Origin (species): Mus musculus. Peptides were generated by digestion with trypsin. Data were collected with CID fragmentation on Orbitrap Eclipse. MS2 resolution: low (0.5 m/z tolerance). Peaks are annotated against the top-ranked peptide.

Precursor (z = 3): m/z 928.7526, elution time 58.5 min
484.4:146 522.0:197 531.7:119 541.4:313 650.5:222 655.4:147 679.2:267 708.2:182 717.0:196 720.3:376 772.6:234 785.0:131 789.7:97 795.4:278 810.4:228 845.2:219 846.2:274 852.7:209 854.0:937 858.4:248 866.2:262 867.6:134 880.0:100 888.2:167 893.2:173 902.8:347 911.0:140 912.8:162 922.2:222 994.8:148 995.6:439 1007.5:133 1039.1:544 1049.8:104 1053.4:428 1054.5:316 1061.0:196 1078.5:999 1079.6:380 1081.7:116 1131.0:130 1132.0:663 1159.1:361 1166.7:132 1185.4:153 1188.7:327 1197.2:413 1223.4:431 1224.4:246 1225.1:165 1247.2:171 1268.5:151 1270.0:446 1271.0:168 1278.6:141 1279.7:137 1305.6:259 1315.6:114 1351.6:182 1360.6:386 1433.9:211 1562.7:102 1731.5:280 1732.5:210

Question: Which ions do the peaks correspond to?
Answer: y6 = 708.2; y7 +S = 795.4; y9 +EE = 1053.4; y10 +L = 1166.7; y11 +G = 1223.4; y12 +Q = 1351.6; y15 2+ +PEE = 854.0; y16 2+ +N = 911.0; b3 +(tmtpro)-ESE = 650.5; b5 +NE = 893.2; b7 +AN = 1078.5; b12 2+ = 810.4; b15 2+ +LEE = 995.6; b16 2+ +S = 1039.1; b18 2+ +GE = 1132.0; b20 2+ +EF = 1270.0; b21 2+ +A = 1305.6; b11-H2O 2+ = 772.6; b14-H2O 2+ = 922.2; y9 isotope = 1054.5; b7 isotope = 1079.6; y11 isotope = 1224.4

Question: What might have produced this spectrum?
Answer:
#1 (tmtpro)-ESENEANPEEQGLEESGEEFAR 0.99

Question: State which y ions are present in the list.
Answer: y6, y7, y9, y10, y11, y12, y15 and y16.

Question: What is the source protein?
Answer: Protein Noxp20 (Fam114a1, Q9D281), residues 347 to 368.

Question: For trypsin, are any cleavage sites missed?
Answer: No site was missed.